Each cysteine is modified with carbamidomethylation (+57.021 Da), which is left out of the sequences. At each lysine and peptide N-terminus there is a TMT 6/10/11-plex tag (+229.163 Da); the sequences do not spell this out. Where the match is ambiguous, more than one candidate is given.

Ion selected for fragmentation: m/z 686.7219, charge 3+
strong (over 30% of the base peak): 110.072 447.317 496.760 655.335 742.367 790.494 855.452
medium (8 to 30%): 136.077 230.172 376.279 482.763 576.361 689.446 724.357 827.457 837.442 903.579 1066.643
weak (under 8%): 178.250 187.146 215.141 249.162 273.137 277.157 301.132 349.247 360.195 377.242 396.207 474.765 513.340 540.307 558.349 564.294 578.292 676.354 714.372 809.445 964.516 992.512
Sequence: FYDSLHYLTLEAK - 99%
Mods: only the fixed ones
Molecular formula: C92[13C]8H150N18[15N]2O26
Calculated monoisotopic mass: 2057.1239 Da
Mass error: +9.7 ppm
Matched intensity: 96%
Bonds covered: 12 of 12
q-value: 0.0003
From protein: Uncharacterized protein (Dhaf_0649, B8FVS8)
Protein's organism: Desulfitobacterium hafniense
Neutral mass: 2057.144 Da
Explained peaks: 110.072 immonium H; 136.077 immonium Y; 187.146 internal LT-CO; 215.141 internal LT; 230.172 intact tag; 249.162 internal YL-CO; 273.137 internal HY-CO; 277.157 internal YL; 301.132 internal HY; 349.247 a1; 376.279 y1; 377.242 b1; 447.317 y2; 496.760 b6 2+; 540.307 b2; 558.349 y3-H2O; 576.361 y3; 578.292 b7 2+; 655.335 b3; 676.354 b9-H2O 2+; 689.446 y4; 714.372 a4; 724.357 b4-H2O; 742.367 b4; 790.494 y5; 827.457 a5; 837.442 b5-H2O; 855.452 b5; 903.579 y6; 964.516 a6; 992.512 b6; 1066.643 y7

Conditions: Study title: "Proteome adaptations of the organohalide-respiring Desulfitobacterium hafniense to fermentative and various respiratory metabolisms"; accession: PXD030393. The sample analysed here came from Desulfitobacterium hafniense DCB-2. Recorded for this sample: strain: DCB-2; material: cells; extract: OFF-Gel peptide fraction; fraction: 05. Digestion was done with trypsin. Mass spectrometer: Orbitrap Fusion Lumos. Fragmentation method: HCD.